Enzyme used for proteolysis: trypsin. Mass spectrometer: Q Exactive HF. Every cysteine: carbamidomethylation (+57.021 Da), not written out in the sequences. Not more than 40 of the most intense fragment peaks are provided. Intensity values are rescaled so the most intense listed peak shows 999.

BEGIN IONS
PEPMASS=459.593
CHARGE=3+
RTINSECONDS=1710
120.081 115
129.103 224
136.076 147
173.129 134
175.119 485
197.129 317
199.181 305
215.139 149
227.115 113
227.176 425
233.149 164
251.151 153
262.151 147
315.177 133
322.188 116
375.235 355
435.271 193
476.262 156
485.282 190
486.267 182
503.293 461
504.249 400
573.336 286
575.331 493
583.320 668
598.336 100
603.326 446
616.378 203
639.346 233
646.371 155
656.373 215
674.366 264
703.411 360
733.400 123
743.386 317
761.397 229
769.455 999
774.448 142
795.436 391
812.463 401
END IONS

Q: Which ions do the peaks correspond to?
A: {"136.076": "imm(Y)", "175.119": "y1", "227.115": "b2-NH3", "262.151": "y2", "375.235": "y3", "485.282": "y4-H2O", "486.267": "y4-NH3", "503.293": "y4", "575.331": "a5", "603.326": "b5", "616.378": "y5", "646.371": "a6", "674.366": "b6", "703.411": "y6", "733.400": "a7", "743.386": "b7-H2O", "761.397": "b7", "774.448": "y7"}

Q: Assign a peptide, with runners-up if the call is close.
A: SRPYVASLQLSR
Match probability: 99%
Next best: -